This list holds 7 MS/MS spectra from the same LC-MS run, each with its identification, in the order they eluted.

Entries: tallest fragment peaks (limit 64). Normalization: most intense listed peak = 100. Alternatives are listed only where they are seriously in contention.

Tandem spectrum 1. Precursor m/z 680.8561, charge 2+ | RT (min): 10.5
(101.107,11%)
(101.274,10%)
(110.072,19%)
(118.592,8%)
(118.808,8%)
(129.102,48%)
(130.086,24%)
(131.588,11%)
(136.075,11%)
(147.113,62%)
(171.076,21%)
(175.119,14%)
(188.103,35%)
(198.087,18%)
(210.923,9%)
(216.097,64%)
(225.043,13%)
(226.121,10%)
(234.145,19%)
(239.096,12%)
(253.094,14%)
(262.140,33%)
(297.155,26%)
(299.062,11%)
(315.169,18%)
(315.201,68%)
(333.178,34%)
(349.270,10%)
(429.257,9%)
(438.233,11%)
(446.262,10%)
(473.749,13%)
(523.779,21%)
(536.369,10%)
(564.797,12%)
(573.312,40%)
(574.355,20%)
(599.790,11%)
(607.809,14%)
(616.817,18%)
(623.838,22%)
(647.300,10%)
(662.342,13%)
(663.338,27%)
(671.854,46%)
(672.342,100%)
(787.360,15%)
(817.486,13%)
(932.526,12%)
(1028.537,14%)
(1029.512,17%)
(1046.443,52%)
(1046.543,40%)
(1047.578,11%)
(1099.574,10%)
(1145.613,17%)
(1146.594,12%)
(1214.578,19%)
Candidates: {"NTVNDKDKLADK": "secure, 99%"}
Modified residues: none
Monoisotopic mass: 1359.6994 Da
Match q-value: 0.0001
Organism: Marchantia polymorpha
Residues the ladder does not order: N4-D5
Peak labels: 101.11 K immonium, 129.10 y1-18, 130.09 y1-17, 147.11 y1, 188.10 a2, 198.09 b2-18, 216.10 b2, 262.14 y2, 297.16 b3-18, 315.17 b3, 333.18 y3, 446.26 y4, 523.78 y9^2, 564.80 y10-17^2, 573.31 y10^2, 574.36 y5, 607.81 b11^2, 623.84 y11^2, 671.85 parent-18^2, 672.34 b6, 787.36 b7, 817.49 y7, 1028.54 b9, 1029.51 y9-17, 1046.54 y9, 1099.57 b10, 1145.61 y10, 1214.58 b11

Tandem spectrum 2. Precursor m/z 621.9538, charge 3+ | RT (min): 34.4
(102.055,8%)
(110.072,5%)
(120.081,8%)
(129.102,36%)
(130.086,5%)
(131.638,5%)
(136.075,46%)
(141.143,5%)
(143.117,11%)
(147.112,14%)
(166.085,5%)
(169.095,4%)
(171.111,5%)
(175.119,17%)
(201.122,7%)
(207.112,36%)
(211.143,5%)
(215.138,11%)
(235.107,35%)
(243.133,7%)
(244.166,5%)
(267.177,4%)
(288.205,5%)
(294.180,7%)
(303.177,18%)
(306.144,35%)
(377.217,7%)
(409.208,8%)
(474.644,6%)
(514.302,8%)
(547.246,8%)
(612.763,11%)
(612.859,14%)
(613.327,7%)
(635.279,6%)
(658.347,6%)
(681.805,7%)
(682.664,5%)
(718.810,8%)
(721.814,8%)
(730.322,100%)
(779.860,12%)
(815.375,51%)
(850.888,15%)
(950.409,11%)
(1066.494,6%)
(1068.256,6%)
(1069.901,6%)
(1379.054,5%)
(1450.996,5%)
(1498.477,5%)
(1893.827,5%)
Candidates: {"YAAVPSREEAGADEDGAR": "probable, 90%"}
Modified residues: none
Monoisotopic mass: 1862.8395 Da
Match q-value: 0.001
Residues the ladder does not order: P5-D13, E14-D15, G16-A17
Peak labels: 102.06 E immonium, 136.08 Y immonium, 143.12 internal AV-28, 171.11 internal AV, 175.12 y1, 207.11 a2, 235.11 b2, 303.18 y3, 306.14 b3, 547.25 y5, 721.81 y14-17^2, 730.32 y14^2, 779.86 y15^2, 815.38 y16^2, 850.89 y17^2

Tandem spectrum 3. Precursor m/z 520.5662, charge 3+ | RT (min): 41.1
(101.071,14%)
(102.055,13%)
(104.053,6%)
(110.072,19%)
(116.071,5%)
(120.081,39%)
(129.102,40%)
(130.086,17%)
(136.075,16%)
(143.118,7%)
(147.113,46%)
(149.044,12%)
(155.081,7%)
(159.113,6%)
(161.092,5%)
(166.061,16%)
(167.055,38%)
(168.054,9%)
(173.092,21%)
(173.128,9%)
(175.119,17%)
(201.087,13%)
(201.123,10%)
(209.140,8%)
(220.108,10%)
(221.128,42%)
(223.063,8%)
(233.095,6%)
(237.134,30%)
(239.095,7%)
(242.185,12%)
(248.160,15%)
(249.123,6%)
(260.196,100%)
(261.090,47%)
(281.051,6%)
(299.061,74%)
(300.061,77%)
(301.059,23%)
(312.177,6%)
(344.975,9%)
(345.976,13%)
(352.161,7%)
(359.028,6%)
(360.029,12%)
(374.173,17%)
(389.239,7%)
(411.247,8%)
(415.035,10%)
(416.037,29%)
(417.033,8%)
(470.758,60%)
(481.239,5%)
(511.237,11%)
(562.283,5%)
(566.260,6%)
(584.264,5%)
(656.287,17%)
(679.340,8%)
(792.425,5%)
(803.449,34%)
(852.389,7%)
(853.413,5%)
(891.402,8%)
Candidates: {"TFGSFEDEEKNEK": "probable, 90%"}
Modified residues: none
Monoisotopic mass: 1558.6787 Da
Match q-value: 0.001
Organism: Marchantia polymorpha
Residues the ladder does not order: T1-F2, G3-S4, F5-E6, D7-E12
Peak labels: 102.06 E immonium, 120.08 F immonium, 129.10 y1-18, 130.09 y1-17, 147.11 y1, 221.13 a2, 249.12 b2, 584.26 y9^2, 656.29 y11^2, 891.40 y7
Probably mixed in: VHDVDLLTK [z=2] - 237.13 b2, 248.16 y2, 352.16 b3, 566.26 b5, 679.34 b6, 792.43 b7, 803.45 y7

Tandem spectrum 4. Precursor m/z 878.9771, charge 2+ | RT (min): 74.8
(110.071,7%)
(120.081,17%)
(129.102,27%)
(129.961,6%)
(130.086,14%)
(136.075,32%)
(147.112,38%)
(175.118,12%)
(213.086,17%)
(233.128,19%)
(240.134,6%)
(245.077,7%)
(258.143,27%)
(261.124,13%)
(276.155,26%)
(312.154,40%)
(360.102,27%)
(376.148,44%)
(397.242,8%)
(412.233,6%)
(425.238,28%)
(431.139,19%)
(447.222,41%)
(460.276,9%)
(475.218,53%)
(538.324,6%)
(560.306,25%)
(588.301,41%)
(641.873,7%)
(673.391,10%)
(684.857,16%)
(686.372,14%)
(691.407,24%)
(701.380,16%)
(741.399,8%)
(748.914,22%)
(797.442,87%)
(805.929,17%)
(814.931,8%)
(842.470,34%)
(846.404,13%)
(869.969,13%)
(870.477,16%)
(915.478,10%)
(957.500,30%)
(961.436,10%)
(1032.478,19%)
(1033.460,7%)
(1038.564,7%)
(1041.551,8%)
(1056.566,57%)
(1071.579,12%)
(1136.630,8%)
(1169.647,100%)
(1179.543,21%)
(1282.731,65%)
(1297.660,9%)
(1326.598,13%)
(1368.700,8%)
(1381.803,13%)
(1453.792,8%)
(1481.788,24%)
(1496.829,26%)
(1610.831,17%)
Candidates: {"YPDVIIVDRPEAIEK": "secure, 99%"}
Modified residues: none
Monoisotopic mass: 1755.9407 Da
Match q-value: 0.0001
Organism: Marchantia polymorpha
Residues the ladder does not order: P10-E11
Peak labels: 129.10 y1-18, 130.09 y1-17, 136.08 Y immonium, 147.11 y1, 213.09 internal PD, 233.13 a2, 258.14 y2-18, 261.12 b2, 276.16 y2, 312.15 internal PDV, 376.15 b3, 425.24 internal PDVI, 447.22 a4, 460.28 y4, 475.22 b4, 538.32 internal PDVII, 560.31 a5, 588.30 b5, 641.87 y11^2, 673.39 a6, 684.86 b12^2, 686.37 y6, 691.41 y12^2, 701.38 b6, 741.40 b13^2, 748.91 y13^2, 797.44 y14^2, 805.93 b14^2, 842.47 y7, 869.97 parent-18^2, 870.48 parent-18^2 M+1, 915.48 b8, 957.50 y8, 1038.56 y9-18, 1056.57 y9, 1071.58 b9, 1169.65 y10, 1282.73 y11, 1297.66 b11, 1368.70 b12, 1381.80 y12, 1453.79 a13, 1481.79 b13, 1496.83 y13, 1610.83 b14

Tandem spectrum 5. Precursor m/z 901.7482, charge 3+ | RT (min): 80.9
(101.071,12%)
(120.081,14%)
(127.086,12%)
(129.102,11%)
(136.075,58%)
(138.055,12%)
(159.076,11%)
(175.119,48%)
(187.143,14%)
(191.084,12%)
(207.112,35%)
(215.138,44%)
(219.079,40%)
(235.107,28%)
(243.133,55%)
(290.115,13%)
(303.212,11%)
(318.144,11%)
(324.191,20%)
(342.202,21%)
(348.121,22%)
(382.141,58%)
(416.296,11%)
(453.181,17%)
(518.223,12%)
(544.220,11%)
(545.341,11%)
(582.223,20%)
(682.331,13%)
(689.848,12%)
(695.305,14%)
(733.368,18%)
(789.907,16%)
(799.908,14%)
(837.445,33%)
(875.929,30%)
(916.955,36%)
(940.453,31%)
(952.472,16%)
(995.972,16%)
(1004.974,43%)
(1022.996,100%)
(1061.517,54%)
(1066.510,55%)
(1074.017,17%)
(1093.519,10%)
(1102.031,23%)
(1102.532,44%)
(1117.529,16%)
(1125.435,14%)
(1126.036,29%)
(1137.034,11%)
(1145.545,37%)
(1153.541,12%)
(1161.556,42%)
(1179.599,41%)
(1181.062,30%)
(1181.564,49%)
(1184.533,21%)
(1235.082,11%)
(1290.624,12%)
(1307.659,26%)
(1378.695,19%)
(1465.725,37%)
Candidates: {"YAM(ox)AELEEGDISAQLNDYEELKR": "probable, 90%"}
Modified residues: oxidation on M3
Monoisotopic mass: 2702.2381 Da
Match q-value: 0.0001
Organism: Marchantia polymorpha
Residues the ladder does not order: Y1-A2, G9-D10, Y18-E19
Peak labels: 101.07 Q immonium, 136.08 Y immonium, 159.08 internal SA, 175.12 y1, 191.08 internal AM(ox)-28, 207.11 a2, 215.14 internal EL-28, 219.08 internal AM(ox), 235.11 b2, 243.13 internal EL, 290.12 internal AM(ox)A, 303.21 y2, 318.14 b3-64, 348.12 internal M(ox)AE, 382.14 b3, 416.30 y3, 453.18 b4, 518.22 b5-64, 545.34 y4, 582.22 b5, 689.85 y11^2, 695.31 b6, 733.37 y12^2, 789.91 y13^2, 837.45 y6, 875.93 y15^2, 940.45 y16^2, 952.47 y7, 995.97 y17-18^2, 1004.97 y17^2, 1061.52 y18^2, 1066.51 y8, 1117.53 y19-17^2, 1125.44 b10, 1126.04 y19^2, 1161.56 y20^2, 1179.60 y9, 1235.08 y21^2, 1290.62 y10-17, 1307.66 y10, 1378.70 y11, 1465.73 y12

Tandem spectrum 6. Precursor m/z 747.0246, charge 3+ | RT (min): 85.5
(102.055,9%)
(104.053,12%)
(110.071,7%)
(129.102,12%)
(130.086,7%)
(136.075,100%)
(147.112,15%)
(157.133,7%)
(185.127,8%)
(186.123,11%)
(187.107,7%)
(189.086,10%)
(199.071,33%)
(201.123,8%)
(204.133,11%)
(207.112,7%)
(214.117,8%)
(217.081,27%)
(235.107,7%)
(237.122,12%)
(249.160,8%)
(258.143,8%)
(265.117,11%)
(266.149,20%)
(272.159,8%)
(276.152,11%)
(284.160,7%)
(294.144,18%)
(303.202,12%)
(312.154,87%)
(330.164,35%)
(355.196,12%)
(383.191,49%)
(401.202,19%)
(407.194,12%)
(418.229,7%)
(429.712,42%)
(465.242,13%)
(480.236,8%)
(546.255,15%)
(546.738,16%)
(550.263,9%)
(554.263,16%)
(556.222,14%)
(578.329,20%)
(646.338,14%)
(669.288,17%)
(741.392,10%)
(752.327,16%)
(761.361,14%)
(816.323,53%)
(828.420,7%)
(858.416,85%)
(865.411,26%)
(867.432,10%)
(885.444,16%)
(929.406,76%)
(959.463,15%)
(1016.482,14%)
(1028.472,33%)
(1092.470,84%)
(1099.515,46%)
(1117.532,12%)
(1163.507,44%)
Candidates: {"DVIHLYSGMTYTPDLDDVGK": "secure, 99%"}
Modified residues: none
Monoisotopic mass: 2238.0515 Da
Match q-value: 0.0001
Organism: Marchantia polymorpha
Residues the ladder does not order: D1-H4, L15-D16
Peak labels: 104.05 M immonium, 110.07 H immonium, 129.10 y1-18, 130.09 y1-17, 136.08 Y immonium, 147.11 y1, 186.12 y2-18, 187.11 a2, 204.13 y2, 303.20 y3, 401.20 y4-17, 418.23 y4, 429.71 y8^2, 465.24 b4, 480.24 y9^2, 550.26 b10-18^2, 556.22 internal PDLDD, 578.33 b5, 646.34 y6, 741.39 b6, 761.36 y7, 828.42 b7, 858.42 y8, 867.43 b8-18, 885.44 b8, 959.46 y9, 1016.48 b9, 1099.52 b10-18, 1117.53 b10

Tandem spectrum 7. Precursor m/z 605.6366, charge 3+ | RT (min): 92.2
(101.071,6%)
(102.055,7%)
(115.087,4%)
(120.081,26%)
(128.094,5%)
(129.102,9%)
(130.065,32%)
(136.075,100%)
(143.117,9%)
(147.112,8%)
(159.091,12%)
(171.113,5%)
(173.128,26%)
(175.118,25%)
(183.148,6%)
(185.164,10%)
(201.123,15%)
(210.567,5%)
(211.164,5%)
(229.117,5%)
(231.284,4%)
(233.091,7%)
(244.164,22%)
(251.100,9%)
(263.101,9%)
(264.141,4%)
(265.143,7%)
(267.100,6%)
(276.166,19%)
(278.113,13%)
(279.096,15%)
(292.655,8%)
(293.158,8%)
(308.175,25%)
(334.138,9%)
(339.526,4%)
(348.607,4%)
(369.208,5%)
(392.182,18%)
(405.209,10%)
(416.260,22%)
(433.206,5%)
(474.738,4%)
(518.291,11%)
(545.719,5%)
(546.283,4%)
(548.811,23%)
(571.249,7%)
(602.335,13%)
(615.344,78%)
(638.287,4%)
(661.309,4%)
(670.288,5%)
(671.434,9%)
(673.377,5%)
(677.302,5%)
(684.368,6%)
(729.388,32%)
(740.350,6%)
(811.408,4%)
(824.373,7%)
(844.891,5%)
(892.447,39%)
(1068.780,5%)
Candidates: {"YDLVFDAVYNPLETR": "secure, 99%"}
Modified residues: none
Monoisotopic mass: 1813.8887 Da
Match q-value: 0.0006
Residues the ladder does not order: Y1-D2, V4-A7
Peak labels: 102.06 E immonium, 120.08 F immonium, 136.08 Y immonium, 143.12 internal AV-28, 171.11 internal AV, 175.12 y1, 201.12 internal DL-28, 229.12 internal DL, 251.10 a2, 263.10 internal FD, 276.17 y2, 278.11 internal YN, 279.10 b2, 308.18 y5^2, 334.14 internal FDA, 392.18 b3, 405.21 y3, 433.21 internal VFDA, 518.29 y4, 615.34 y5, 729.39 y6, 824.37 b7, 892.45 y7

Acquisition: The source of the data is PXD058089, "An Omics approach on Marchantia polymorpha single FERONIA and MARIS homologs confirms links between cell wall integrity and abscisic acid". Species: Marchantia polymorpha. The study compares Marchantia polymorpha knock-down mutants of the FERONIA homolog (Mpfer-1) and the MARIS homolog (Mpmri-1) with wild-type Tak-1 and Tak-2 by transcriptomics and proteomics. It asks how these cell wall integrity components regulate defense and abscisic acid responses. Sample conditions: run type: fraction series; material: thallus with rhizoids; pooled conditions: Tak-1, Tak-2, Mpfer-1, Mpmri-1; extract: strong cation exchange fractionation; fraction: SCX fraction 7. The digestion used trypsin. Fragmentation was carried out by HCD, with Q Exactive Plus as the instrument.